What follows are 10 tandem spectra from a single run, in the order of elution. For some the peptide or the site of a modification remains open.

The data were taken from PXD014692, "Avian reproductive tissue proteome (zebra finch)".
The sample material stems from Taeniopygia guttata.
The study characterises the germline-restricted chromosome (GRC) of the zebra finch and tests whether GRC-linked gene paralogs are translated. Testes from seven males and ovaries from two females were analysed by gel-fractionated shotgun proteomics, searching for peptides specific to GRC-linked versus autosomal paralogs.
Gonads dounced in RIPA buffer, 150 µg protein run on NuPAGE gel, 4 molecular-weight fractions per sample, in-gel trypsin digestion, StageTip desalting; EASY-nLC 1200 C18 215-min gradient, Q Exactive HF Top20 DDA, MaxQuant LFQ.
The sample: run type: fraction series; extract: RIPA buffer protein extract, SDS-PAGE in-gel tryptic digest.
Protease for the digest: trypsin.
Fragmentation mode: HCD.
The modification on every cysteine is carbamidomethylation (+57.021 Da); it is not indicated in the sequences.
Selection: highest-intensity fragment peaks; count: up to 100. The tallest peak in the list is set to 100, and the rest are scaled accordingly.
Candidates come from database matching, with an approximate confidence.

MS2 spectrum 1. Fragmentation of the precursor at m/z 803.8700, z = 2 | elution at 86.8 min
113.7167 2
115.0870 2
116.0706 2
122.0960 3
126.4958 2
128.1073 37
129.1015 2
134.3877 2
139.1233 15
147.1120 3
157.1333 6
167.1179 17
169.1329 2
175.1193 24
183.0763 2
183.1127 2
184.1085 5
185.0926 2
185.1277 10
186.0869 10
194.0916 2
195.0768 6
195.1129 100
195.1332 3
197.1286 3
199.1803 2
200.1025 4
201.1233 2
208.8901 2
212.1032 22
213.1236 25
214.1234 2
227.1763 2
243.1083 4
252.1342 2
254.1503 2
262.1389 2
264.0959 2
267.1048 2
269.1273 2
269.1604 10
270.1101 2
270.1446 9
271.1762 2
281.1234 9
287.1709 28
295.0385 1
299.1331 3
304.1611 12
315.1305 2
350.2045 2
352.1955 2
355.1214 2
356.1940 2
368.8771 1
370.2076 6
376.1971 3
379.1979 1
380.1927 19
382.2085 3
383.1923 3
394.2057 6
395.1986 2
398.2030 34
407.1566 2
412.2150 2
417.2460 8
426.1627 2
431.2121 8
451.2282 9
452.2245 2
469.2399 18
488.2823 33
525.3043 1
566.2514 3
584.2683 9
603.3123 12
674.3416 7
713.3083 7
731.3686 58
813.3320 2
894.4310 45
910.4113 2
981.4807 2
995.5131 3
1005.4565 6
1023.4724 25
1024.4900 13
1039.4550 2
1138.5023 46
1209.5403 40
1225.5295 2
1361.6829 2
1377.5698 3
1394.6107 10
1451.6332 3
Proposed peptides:
1) [+42.0106]-IGGQADEYGADALER | fair, 80%
Peaks accounted for: b2-H2O 195.1129, y7 731.3686, y10 1138.5023, y8 894.4310, y11 1209.5403, a1 128.1073, b4 398.2030, y4 488.2823, b2 213.1236, y9 1023.4724, y1 175.1193, b4-H2O 380.1927, b5 469.2399, y2 304.1611, y5 603.3123, int GQ 186.0869, a2 185.1277, y13 1394.6107, b5-H2O 451.2282, b3 270.1446, b6 584.2683, y3 417.2460, b7 713.3083, y6 674.3416, a4 370.2076, y9-H2O 1005.4565, int QA 200.1025, int GGQ 243.1083, b6-H2O 566.2514, y14 1451.6332, int QAD 315.1305, b3-H2O 252.1342, int YGAD 407.1566

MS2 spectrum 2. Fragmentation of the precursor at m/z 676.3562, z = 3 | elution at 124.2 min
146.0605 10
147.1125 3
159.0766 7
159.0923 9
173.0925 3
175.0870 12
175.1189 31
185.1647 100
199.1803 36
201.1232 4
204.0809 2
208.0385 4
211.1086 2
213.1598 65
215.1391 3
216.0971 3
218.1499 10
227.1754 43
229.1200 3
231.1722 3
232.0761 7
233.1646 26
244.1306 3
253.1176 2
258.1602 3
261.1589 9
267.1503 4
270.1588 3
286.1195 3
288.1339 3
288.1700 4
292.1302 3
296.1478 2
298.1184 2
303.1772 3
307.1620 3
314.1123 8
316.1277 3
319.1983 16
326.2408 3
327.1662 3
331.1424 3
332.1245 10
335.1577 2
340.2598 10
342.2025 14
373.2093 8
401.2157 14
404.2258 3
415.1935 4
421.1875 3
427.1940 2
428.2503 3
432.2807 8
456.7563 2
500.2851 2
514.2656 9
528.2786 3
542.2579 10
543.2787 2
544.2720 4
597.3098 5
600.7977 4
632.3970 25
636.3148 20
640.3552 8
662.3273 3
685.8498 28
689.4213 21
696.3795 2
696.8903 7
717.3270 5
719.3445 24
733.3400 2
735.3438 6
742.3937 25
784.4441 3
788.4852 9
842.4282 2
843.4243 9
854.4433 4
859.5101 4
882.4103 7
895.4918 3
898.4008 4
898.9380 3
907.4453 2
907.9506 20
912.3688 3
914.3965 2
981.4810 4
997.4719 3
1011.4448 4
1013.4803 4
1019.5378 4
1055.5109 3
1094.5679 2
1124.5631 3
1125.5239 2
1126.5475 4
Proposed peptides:
1) LVEW[+15.9949]IVAQCGAAVGRPER | good, 90%
Bonds covered: 11 of 17 | Protein's organism: Taeniopygia guttata
Peaks accounted for: a2 185.1647, b2 213.1598, y1 175.1189, y13^2 685.8498, y14^2 742.3937, y12^2 636.3148, y16^2 907.9506, y3 401.2157, b3 342.2025, int EW[+15.9949] 332.1245, Imm-W 159.0923, y15^2 843.4243, int EW[+15.9949]-H2O 314.1123, y5-NH3 597.3098, int VE-CO 201.1232, b4 544.2720, y11^2 600.7977, y8^2 428.2503, y16-H2O^2 898.9380, y10-NH3 1055.5109, int VE 229.1200, y4-H2O^2 270.1588, y7 784.4441, y9^2 456.7563, int VE-H2O 211.1086, y6-NH3 696.3795

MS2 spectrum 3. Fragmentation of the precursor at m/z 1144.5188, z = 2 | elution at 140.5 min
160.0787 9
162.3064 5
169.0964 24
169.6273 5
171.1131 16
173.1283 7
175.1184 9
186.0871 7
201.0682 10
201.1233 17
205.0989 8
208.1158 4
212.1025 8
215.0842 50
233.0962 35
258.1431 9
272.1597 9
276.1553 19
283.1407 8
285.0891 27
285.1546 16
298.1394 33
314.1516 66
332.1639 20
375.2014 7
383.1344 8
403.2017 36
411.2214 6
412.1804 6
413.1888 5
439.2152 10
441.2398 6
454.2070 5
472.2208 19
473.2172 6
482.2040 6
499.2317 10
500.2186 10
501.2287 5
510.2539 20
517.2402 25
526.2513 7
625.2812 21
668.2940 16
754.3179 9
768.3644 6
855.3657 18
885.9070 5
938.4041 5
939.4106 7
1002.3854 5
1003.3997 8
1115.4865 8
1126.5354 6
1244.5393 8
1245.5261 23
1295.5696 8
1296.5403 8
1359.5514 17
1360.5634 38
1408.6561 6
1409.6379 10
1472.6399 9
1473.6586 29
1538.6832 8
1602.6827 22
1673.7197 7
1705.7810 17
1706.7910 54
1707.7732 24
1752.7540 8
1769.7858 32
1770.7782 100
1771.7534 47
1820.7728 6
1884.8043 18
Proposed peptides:
1) MTVANPAELDELM[+15.9949]TEDAYEK picked at isotope +2 | firm, 99%
Bonds covered: 14 of 19 | Protein's organism: Taeniopygia guttata
Peaks accounted for: y15 iso1 1770.7782, b3-H2O 314.1516, y15-CH4SO iso1 1706.7910, b2-H2O 215.0842, y11 iso1 1360.5634, b4 403.2017, b2 233.0962, int PAE 298.1394, y15 1769.7858, b5 517.2402, y5 625.2812, b3 332.1639, y4 510.2539, y2 276.1553, y7 855.3657, y11 1359.5514, y15-CH4SO 1705.7810, int VAN 285.1546, b7-NH3 668.2940, b5-NH3 500.2186, y3 439.2152, b5-H2O 499.2317, y12 1472.6399, int TVA 272.1597, y2-H2O 258.1431, y6 754.3179, int ANP 283.1407, y15-NH3 1752.7540, a2 205.0989, y9 1115.4865, y10 1244.5393, a4 375.2014, int PAELD 526.2513, y8-CH4SO iso1 939.4106, int PAEL 411.2214, int NPAE 412.1804, y8-CH4SO 938.4041

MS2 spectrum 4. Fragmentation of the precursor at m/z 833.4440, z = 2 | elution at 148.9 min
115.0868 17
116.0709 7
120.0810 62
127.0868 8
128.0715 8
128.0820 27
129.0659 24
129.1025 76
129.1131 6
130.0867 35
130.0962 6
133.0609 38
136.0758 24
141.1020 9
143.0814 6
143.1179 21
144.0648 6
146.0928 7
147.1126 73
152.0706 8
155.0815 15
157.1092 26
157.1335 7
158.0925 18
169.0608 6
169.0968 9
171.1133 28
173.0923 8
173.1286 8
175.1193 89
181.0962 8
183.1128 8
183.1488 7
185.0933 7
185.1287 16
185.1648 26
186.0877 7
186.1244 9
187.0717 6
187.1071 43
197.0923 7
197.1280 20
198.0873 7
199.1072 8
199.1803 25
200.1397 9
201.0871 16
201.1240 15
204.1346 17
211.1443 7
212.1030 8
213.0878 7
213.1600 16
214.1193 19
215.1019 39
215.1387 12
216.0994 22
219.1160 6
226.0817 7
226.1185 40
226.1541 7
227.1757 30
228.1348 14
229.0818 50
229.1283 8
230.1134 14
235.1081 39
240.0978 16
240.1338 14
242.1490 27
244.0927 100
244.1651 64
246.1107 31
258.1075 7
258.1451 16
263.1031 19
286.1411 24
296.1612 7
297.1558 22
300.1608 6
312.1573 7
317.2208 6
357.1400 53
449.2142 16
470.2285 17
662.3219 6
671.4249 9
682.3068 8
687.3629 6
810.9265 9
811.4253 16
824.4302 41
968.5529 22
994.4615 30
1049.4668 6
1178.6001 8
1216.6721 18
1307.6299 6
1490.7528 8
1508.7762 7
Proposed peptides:
1) RYEFTPAEIAQLAR picked at isotope +1 | fair, 70%
Peaks accounted for: y1 175.1193, Imm-F 120.0810, precursor-NH3^2 824.4302, b8 994.4615, y1-H2O 157.1092, Imm-Y 136.0758, y9 968.5529, y11 1216.6721, y1-NH3 158.0925, b3 449.2142, y6 671.4249, b13 1490.7528, y2-NH3 229.1283, y13 1508.7762, a1 129.1131

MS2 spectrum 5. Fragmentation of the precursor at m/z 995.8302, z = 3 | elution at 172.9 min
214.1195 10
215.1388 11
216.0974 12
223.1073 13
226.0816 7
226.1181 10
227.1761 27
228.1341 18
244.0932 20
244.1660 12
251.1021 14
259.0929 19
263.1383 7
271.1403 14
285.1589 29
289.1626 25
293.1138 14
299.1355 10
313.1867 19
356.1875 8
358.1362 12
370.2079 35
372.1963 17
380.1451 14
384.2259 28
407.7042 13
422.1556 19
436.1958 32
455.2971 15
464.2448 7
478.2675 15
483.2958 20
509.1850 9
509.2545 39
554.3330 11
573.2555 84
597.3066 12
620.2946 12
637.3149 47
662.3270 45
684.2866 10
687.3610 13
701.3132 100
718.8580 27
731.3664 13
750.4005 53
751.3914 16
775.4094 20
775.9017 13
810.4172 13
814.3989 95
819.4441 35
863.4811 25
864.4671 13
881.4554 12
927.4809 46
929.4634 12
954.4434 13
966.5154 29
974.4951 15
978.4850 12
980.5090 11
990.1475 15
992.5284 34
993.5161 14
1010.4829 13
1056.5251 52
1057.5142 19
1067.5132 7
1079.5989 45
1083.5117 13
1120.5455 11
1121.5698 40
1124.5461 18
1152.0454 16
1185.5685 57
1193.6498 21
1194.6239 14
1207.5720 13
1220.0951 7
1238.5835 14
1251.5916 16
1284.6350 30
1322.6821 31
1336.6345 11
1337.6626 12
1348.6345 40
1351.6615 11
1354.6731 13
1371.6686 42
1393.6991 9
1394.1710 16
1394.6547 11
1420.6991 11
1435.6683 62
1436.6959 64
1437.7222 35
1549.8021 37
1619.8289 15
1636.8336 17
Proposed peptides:
1) VVNGLAQHFLNENLSYEEIIQHM[+15.9949]NR picked at isotope +1 | firm, 98%
Bonds covered: 21 of 24 | Protein's organism: Taeniopygia guttata
Peaks accounted for: y5 701.3132, y6 814.3989, y4 573.2555, y11 1435.6683, y9 1185.5685, y6-CH4SO 750.4005, y8 1056.5251, y5-CH4SO 637.3149, y7 927.4809, b10 1079.5989, y11-CH4SO 1371.6686, y10 1348.6345, y9-CH4SO 1121.5698, y4-CH4SO 509.2545, b14 1549.8021, b8 819.4441, b4 370.2079, y8-CH4SO 992.5284, y3 436.1958, b12 1322.6821, y10-CH4SO 1284.6350, b9 966.5154, int VNGL 384.2259, b13^2 718.8580, int II 227.1761, y2 289.1626, y7-CH4SO 863.4811, b11 1193.6498, int NE 244.0932, b14^2 775.4094, b5 483.2958, b3 313.1867, int EE 259.0929, int YEE 422.1556, int LN 228.1341, y3-CH4SO 372.1963, b15 1636.8336, y20^2 1251.5916, y18^2 1152.0454, a5 455.2971, b15-NH3 1619.8289, int VNG 271.1403, int SYE 380.1451, int SY 251.1021, int YE 293.1138, b15-NH3^2 810.4172, y19-NH3^2 1207.5720, y17^2 1083.5117, int SY-CO 223.1073, y6^2 407.7042, int NEN 358.1362, int NE-CO 216.0974, y22^2 1336.6345, b6 554.3330, int VN 214.1195, y5-NH3 684.2866, int SYEE 509.1850, int NE-H2O 226.0816, y7^2 464.2448

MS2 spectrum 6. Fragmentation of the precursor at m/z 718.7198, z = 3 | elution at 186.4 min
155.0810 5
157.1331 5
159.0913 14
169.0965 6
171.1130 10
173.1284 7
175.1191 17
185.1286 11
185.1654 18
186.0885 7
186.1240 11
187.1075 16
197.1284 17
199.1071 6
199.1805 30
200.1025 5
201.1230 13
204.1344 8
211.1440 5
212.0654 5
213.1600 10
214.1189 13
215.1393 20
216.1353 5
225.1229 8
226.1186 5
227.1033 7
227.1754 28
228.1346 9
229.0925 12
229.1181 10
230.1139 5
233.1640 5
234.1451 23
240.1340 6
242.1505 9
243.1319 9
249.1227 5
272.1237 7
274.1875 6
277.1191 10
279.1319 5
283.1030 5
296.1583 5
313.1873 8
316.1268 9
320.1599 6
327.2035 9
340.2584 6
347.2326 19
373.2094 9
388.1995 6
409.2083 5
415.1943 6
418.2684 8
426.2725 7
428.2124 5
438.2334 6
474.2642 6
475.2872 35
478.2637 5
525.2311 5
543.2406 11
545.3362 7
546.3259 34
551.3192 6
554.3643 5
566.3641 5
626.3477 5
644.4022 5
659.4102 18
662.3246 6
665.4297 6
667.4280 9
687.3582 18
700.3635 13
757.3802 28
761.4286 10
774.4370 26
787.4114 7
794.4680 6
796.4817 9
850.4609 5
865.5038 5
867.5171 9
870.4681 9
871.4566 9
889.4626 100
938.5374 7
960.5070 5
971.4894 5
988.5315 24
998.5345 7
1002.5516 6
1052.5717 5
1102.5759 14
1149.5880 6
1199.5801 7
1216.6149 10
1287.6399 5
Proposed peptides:
1) WEVVIGATDLAQLGPEAEVR picked at isotope +1 | good, 90%
Bonds covered: 10 of 19
Peaks accounted for: y7 757.3802, y1 175.1191, Imm-W 159.0913, y6 700.3635, y8 870.4681, b2 316.1268, y9 998.5345, b3 415.1943, y2 274.1875, y4 474.2642, b9 971.4894

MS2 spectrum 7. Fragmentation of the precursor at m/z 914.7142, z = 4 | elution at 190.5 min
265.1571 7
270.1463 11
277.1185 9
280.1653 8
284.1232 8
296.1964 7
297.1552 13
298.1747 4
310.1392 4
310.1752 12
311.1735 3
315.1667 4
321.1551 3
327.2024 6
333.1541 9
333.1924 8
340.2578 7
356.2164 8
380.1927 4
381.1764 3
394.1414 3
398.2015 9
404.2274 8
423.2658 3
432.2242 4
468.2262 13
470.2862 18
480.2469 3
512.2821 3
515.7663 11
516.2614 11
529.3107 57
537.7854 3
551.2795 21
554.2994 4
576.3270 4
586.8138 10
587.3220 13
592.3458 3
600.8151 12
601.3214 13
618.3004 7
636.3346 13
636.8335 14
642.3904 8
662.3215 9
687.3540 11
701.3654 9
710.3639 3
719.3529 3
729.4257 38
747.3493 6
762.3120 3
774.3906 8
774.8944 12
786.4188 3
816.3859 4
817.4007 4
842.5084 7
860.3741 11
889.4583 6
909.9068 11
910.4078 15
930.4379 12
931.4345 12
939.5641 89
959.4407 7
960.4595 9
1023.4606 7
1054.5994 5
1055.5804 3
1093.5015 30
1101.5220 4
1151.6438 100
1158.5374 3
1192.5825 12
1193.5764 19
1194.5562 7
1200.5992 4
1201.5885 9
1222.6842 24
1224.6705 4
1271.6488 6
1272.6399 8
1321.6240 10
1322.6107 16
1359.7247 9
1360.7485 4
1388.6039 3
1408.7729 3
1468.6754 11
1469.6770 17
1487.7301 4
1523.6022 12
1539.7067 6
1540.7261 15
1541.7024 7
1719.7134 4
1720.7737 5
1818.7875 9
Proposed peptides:
1) VGGFAWENCGDKSDPVVVQSLSVAPDPISIPGSLR picked at isotope +2 | firm, 98%
Bonds covered: 17 of 34 | Protein's organism: Taeniopygia guttata
Peaks accounted for: y11 1151.6438, y9 939.5641, y5 529.3107, y7 729.4257, y12 1222.6842, y9^2 470.2862, b17^2 iso1 910.4078, int VQS-H2O 297.1552, b14 1523.6022, b17^2 909.9068, b16^2 860.3741, b17 1818.7875, int GGFA 333.1541, y6 642.3904, y7-H2O^2 356.2164, int PIS-H2O 280.1653, int APD 284.1232, a5 404.2274, int PVV 296.1964, b6 618.3004, b18^2 959.4407, y5^2 265.1571, y8 842.5084, b19^2 1023.4606, int VVQ 327.2024, b7 747.3493, y10 1054.5994, int PIS 298.1747, b16 1719.7134, y11^2 576.3270, int PDP 310.1392, int VQS 315.1667, b5 432.2242, y14 1408.7729, b22-NH3^2 1158.5374, y5-NH3 512.2821, int APDP 381.1764, a7 719.3529, b14^2 762.3120

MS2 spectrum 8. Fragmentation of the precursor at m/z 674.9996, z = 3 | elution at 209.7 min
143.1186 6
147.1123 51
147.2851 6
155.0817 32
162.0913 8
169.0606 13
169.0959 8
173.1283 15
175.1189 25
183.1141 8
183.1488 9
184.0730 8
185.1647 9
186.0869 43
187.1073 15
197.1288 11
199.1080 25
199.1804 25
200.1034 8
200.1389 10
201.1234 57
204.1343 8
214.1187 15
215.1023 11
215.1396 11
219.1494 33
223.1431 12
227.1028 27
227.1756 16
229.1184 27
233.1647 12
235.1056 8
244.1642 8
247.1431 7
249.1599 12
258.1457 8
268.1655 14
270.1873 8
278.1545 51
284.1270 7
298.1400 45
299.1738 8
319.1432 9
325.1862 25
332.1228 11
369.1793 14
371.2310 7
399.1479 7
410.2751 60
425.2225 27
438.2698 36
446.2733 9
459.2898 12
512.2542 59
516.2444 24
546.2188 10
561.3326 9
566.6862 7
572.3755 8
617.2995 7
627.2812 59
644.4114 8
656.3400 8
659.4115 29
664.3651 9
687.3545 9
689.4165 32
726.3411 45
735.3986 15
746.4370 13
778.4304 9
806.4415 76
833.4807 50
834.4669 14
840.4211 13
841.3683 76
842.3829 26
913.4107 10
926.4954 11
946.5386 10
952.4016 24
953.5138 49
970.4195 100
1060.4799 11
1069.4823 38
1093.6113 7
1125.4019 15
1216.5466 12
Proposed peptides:
1) GPLGIPEAAFVEDVDSFMK picked at isotope +1 | firm, 99%
Bonds covered: 16 of 18 | Protein's organism: Taeniopygia guttata
Peaks accounted for: y8 970.4195, b9 806.4415, y7 841.3683, a5 410.2751, y4 512.2542, y5 627.2812, int VE-CO 201.1234, y2 278.1545, y1 147.1123, b10 953.5138, y6 726.3411, int PEA 298.1400, y9 1069.4823, b5 438.2698, int FV-CO 219.1494, b2 155.0817, int PE 227.1028, int VE 229.1184, y3 425.2225, int PE-CO 199.1080, b4 325.1862, int PEAAF 516.2444, y8-H2O 952.4016, int DV-CO 187.1073, b8 735.3986, b3 268.1655, int PEAA 369.1793, y10 1216.5466, int DV 215.1023, b7 664.3651, int SF 235.1056, int FV 247.1431

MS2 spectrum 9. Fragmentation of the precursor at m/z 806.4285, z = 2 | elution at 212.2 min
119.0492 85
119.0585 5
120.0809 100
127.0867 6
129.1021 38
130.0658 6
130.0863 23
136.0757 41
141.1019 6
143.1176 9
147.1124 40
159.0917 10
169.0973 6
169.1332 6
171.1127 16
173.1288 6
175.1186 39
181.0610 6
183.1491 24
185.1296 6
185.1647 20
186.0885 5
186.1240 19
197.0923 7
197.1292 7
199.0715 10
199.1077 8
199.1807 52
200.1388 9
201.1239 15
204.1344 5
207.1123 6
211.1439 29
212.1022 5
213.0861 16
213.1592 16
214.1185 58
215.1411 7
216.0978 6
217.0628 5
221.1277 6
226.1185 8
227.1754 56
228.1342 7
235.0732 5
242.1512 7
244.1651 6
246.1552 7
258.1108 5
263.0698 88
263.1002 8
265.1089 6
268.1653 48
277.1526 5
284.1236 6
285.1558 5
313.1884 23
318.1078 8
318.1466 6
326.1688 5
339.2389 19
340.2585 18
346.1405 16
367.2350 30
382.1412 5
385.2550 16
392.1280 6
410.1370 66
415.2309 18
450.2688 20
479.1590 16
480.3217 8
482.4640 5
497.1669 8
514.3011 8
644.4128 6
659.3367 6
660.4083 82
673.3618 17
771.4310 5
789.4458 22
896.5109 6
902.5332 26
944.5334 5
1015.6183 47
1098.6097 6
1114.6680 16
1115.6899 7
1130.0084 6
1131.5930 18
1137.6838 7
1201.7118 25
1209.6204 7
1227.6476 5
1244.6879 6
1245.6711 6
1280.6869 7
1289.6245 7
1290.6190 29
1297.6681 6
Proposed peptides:
1) M[+15.9949]DFSVLLEPLGFVK picked at isotope +1 | firm, 99%
Bonds covered: 9 of 13 | Protein's organism: Taeniopygia guttata
Peaks accounted for: Imm-F 120.0809, b2 263.0698, y6 660.4083, b3 410.1370, int PLG 268.1653, y9 1015.6183, y1 147.1124, y1-H2O 129.1021, y8 902.5332, y11 1201.7118, y1-NH3 130.0863, y7 789.4458, y4 450.2688, int PLGF 415.2309, b4-H2O 479.1590, y10 1114.6680, b3-CH4SO 346.1405, b2-CH4SO 199.0715, b4 497.1669, int PLGFV 514.3011, b3-H2O 392.1280, y7-H2O 771.4310, a3 382.1412, a2 235.0732

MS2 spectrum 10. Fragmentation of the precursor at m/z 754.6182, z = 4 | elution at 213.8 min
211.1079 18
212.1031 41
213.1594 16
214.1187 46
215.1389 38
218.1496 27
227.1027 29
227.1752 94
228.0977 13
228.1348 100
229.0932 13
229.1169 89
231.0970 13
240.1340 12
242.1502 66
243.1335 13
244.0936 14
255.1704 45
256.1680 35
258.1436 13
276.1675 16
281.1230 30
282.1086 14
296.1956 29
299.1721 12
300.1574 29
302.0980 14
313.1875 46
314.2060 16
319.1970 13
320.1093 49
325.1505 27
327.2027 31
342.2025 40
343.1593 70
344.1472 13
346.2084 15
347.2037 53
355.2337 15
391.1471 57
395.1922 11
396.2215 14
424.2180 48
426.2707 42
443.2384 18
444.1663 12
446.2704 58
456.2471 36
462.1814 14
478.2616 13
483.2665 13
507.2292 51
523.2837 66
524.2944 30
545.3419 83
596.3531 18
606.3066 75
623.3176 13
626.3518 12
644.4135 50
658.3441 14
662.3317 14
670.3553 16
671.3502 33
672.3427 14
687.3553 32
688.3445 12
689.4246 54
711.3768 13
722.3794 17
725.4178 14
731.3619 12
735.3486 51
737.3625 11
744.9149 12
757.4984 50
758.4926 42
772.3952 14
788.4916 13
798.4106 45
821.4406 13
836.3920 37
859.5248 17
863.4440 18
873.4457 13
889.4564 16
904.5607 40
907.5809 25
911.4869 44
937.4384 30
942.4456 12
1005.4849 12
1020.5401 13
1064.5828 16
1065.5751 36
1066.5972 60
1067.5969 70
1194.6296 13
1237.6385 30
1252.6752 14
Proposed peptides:
1) NLDLLEEDLDFLRDQFTTTEVNM[+15.9949]AR picked at isotope +1 | good, 90%
Bonds covered: 9 of 24 | Protein's organism: Taeniopygia guttata
Peaks accounted for: b2 228.1348, y5 606.3066, b3 343.1593, y4 507.2292, y6 735.3486, y7 836.3920, b4 456.2471, y6-CH4SO 671.3502, y8 937.4384, b3-H2O 325.1505, y4-CH4SO 443.2384, b2-NH3 211.1079, y7-CH4SO 772.3952, y8-CH4SO 873.4457, b8 942.4456, precursor^3 1005.4849